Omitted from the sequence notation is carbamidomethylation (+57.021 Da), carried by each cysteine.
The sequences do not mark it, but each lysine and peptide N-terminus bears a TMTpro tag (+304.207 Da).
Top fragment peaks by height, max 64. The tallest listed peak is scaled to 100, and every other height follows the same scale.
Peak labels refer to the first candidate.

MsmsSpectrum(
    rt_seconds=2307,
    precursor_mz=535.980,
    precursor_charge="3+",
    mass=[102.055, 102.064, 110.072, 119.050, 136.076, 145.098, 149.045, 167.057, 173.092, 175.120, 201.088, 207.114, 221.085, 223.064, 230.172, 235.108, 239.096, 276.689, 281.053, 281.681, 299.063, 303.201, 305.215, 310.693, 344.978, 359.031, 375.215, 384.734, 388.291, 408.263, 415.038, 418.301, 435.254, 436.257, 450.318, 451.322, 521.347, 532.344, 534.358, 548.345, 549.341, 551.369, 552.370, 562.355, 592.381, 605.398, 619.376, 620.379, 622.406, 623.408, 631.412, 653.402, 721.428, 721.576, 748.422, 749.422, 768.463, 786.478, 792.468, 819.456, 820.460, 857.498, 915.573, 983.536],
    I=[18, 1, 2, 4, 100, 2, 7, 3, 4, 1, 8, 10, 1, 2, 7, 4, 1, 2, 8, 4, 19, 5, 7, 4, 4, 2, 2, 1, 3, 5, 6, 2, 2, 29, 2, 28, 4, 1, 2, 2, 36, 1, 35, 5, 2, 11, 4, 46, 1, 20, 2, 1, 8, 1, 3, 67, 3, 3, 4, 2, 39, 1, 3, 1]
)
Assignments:
451.322,y1 +K
552.370,y2 +T
276.689,y2++
623.408,y3 +A
786.478,y4 +Y
436.257,b1 +M
549.341,b2 +I
620.379,b3 +A
749.422,b4 +E
820.460,b5 +A
534.358,y2-H2O
605.398,y3-H2O
303.201,y3-H2O++
768.463,y4-H2O
384.734,y4-H2O++
408.263,a1
521.347,a2
592.381,a3
721.428,a4
792.468,a5
145.098,int(AT-CO)
173.092,int(AT)
201.088,int(AE)
207.114,int(AY-CO)
235.108,int(AY)
102.055,imm. E
136.076,imm. Y
305.215,tag ion
Best candidate: MIAEAYATK (99%)
Mods: only the fixed ones; Calculated mass: 1604.9093 Da; Explained intensity: 81%; Cleavages seen: 8 of 8; Precursor neutral mass: 1604.918 Da; Order not shown by the fragments: none

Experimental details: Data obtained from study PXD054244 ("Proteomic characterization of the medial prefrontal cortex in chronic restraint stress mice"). The sample material stems from Mus musculus. Sample conditions: material: medial prefrontal cortex. The enzyme used for digestion was trypsin. Analysis was carried out on Orbitrap Fusion Lumos.